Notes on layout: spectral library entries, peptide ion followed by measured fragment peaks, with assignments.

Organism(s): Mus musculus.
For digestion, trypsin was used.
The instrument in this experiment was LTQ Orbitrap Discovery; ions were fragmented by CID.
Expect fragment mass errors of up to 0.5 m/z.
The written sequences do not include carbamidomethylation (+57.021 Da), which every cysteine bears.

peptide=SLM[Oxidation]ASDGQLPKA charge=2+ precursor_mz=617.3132
moz 919.17; abundance 999
moz 517.31; abundance 913; annotation y10++
moz 993.45; abundance 693
moz 315.28; abundance 528; annotation y3
moz 901.18; abundance 435
moz 508.41; abundance 243; annotation y10-H2O++
moz 886.49; abundance 218; annotation y9
moz 815.35; abundance 216; annotation y8
moz 428.29; abundance 200; annotation y4
moz 1033.21; abundance 191
moz 806.12; abundance 183
moz 728.34; abundance 163; annotation y7
moz 788.33; abundance 149; annotation b8-H2O
moz 506.21; abundance 136; annotation b5
moz 576.53; abundance 128
moz 860.36; abundance 111
moz 701.36; abundance 108
moz 587.24; abundance 104
moz 571.36; abundance 104
moz 218.15; abundance 89; annotation y2
moz 830.63; abundance 89
moz 561.45; abundance 86
moz 363.20; abundance 82
moz 582.40; abundance 77
moz 902.28; abundance 73
moz 563.44; abundance 71
moz 546.02; abundance 71
moz 719.47; abundance 70
moz 569.82; abundance 69
moz 744.99; abundance 68
moz 789.94; abundance 66
moz 581.59; abundance 63
moz 731.41; abundance 63
moz 573.04; abundance 62
moz 585.28; abundance 62
moz 590.52; abundance 61
moz 520.86; abundance 59
moz 855.15; abundance 58
moz 538.76; abundance 57
moz 559.25; abundance 55
moz 744.15; abundance 52
moz 1015.87; abundance 51
moz 760.56; abundance 50
moz 530.40; abundance 50
moz 680.26; abundance 49
moz 756.18; abundance 47
moz 242.32; abundance 47
moz 818.69; abundance 46
moz 523.25; abundance 46
moz 733.22; abundance 44
moz 705.64; abundance 44
moz 589.72; abundance 44
moz 225.27; abundance 43
moz 586.29; abundance 42
moz 883.56; abundance 42
moz 1116.20; abundance 42
moz 813.75; abundance 40
moz 535.58; abundance 40
moz 297.08; abundance 39; annotation y3-H2O
moz 869.47; abundance 39; annotation y9-NH3
moz 998.23; abundance 38
moz 650.15; abundance 37
moz 660.16; abundance 37; annotation b7-H2O
moz 355.25; abundance 37
ID confidence: almost certain, 99%

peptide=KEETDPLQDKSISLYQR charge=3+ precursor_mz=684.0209
moz 724.59; abundance 999; annotation y12++
moz 603.22; abundance 329; annotation b5
moz 428.96; abundance 242
moz 961.46; abundance 220; annotation y16++
moz 866.57; abundance 210; annotation y7
moz 952.63; abundance 201; annotation y16-H2O++
moz 962.32; abundance 163
moz 897.78; abundance 160
moz 896.79; abundance 147; annotation y15++
moz 725.58; abundance 123
moz 604.40; abundance 111; annotation b5 isotope
moz 779.43; abundance 88; annotation y6
moz 613.54; abundance 79
moz 832.68; abundance 77
moz 619.60; abundance 75
moz 466.40; abundance 75
moz 780.47; abundance 70
moz 339.39; abundance 69
moz 610.64; abundance 69
moz 716.48; abundance 64
moz 715.76; abundance 58
moz 585.32; abundance 57
moz 783.99; abundance 56
moz 340.99; abundance 53
moz 1056.42; abundance 53; annotation b9
moz 636.70; abundance 50
moz 582.21; abundance 50
moz 731.52; abundance 47
moz 868.72; abundance 46
moz 355.22; abundance 45
moz 941.35; abundance 45; annotation b8
moz 454.25; abundance 42
moz 923.90; abundance 42
moz 598.28; abundance 41
moz 719.28; abundance 41
moz 994.92; abundance 40
moz 657.43; abundance 40
moz 867.57; abundance 38; annotation y7 isotope
moz 611.43; abundance 38
moz 424.84; abundance 38
moz 953.74; abundance 37
moz 550.35; abundance 34
moz 728.45; abundance 32
moz 586.42; abundance 32
moz 325.07; abundance 31
moz 888.11; abundance 30
moz 773.78; abundance 30
moz 625.72; abundance 29
moz 647.77; abundance 29
moz 653.43; abundance 29
moz 444.33; abundance 29
moz 1039.57; abundance 29
moz 615.04; abundance 29
moz 608.56; abundance 28
moz 498.22; abundance 28
moz 1127.54; abundance 28
moz 549.32; abundance 27
moz 579.54; abundance 27
moz 996.34; abundance 27
moz 568.02; abundance 26
moz 859.57; abundance 26
moz 593.19; abundance 26
moz 809.41; abundance 26
moz 624.14; abundance 26
ID confidence: almost certain, 99%

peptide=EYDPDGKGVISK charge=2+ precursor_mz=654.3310
moz 450.87; abundance 999; annotation y9++
moz 900.40; abundance 692; annotation y9
moz 508.56; abundance 248; annotation y10++
moz 619.40; abundance 222
moz 555.06; abundance 169
moz 451.63; abundance 160
moz 934.59; abundance 148
moz 688.36; abundance 146; annotation y7
moz 1015.43; abundance 142; annotation y10
moz 901.43; abundance 137; annotation y9 isotope
moz 667.34; abundance 136
moz 589.89; abundance 121; annotation y11++
moz 398.37; abundance 112
moz 467.95; abundance 109
moz 419.87; abundance 107
moz 441.85; abundance 107; annotation y9-H2O++
moz 1108.80; abundance 104
moz 567.30; abundance 103
moz 233.97; abundance 100; annotation y2
moz 1074.52; abundance 99; annotation b10
moz 503.37; abundance 96; annotation y5
moz 546.27; abundance 96
moz 265.16; abundance 94; annotation a2
moz 623.18; abundance 92
moz 411.46; abundance 89
moz 511.48; abundance 76
moz 943.50; abundance 73
moz 1243.50; abundance 70
moz 618.09; abundance 69
moz 275.06; abundance 64; annotation b2-H2O
moz 587.48; abundance 63
moz 669.09; abundance 61
moz 1093.51; abundance 61
moz 806.15; abundance 59
moz 455.36; abundance 56
moz 956.17; abundance 56
moz 390.30; abundance 53
moz 1143.41; abundance 49; annotation b11-H2O
moz 869.39; abundance 49
moz 826.44; abundance 49
moz 803.30; abundance 46; annotation y8
moz 621.32; abundance 44
moz 689.49; abundance 44; annotation y7 isotope
moz 554.06; abundance 44
moz 247.14; abundance 44
moz 500.33; abundance 43
moz 606.94; abundance 43
moz 926.22; abundance 43
moz 521.56; abundance 41
moz 614.89; abundance 41
moz 537.39; abundance 41
moz 284.22; abundance 40
moz 437.28; abundance 39
moz 453.63; abundance 39
moz 347.61; abundance 38
moz 248.14; abundance 37
moz 925.20; abundance 37
moz 1056.17; abundance 37
moz 594.94; abundance 36
moz 773.03; abundance 35
moz 524.21; abundance 34
moz 1161.43; abundance 34
moz 604.19; abundance 33
moz 542.29; abundance 33
ID confidence: almost certain, 99%

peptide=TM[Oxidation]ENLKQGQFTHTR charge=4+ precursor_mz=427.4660
moz 481.15; abundance 999
moz 536.19; abundance 788; annotation y13+++
moz 487.09; abundance 598; annotation y12+++
moz 479.11; abundance 378
moz 475.09; abundance 350; annotation b4-NH3
moz 400.33; abundance 192
moz 514.29; abundance 174; annotation y4
moz 470.16; abundance 174
moz 515.12; abundance 165
moz 479.76; abundance 162
moz 319.60; abundance 160
moz 524.06; abundance 140; annotation b9++
moz 488.08; abundance 139
moz 530.84; abundance 128
moz 551.89; abundance 116; annotation y9++
moz 391.10; abundance 109
moz 530.10; abundance 106
moz 402.44; abundance 95
moz 661.46; abundance 90; annotation y5
moz 395.07; abundance 89; annotation y3-H2O or y6++
moz 493.95; abundance 85
moz 167.20; abundance 81
moz 587.23; abundance 77
moz 475.83; abundance 74
moz 334.13; abundance 72
moz 508.97; abundance 69
moz 175.20; abundance 68; annotation y1
moz 608.57; abundance 66
moz 523.44; abundance 61
moz 477.86; abundance 59
moz 373.17; abundance 59
moz 484.74; abundance 58
moz 443.87; abundance 55
moz 129.15; abundance 55
moz 469.03; abundance 55
moz 185.23; abundance 54
moz 276.32; abundance 54
moz 374.77; abundance 52
moz 368.45; abundance 51
moz 492.42; abundance 50
moz 358.61; abundance 49
moz 665.69; abundance 49
moz 393.70; abundance 49
moz 669.25; abundance 49
moz 243.88; abundance 49
moz 503.51; abundance 49
moz 386.31; abundance 48
moz 396.04; abundance 47
moz 496.40; abundance 47
moz 511.45; abundance 46
moz 391.90; abundance 46
moz 231.03; abundance 45
moz 604.76; abundance 44
moz 474.11; abundance 44
moz 379.27; abundance 43
moz 544.86; abundance 43
moz 398.71; abundance 43
moz 605.41; abundance 43; annotation b5
moz 518.15; abundance 42
moz 539.42; abundance 41
moz 313.89; abundance 39
moz 495.15; abundance 39
moz 589.35; abundance 39
moz 596.14; abundance 39
ID confidence: almost certain, 99%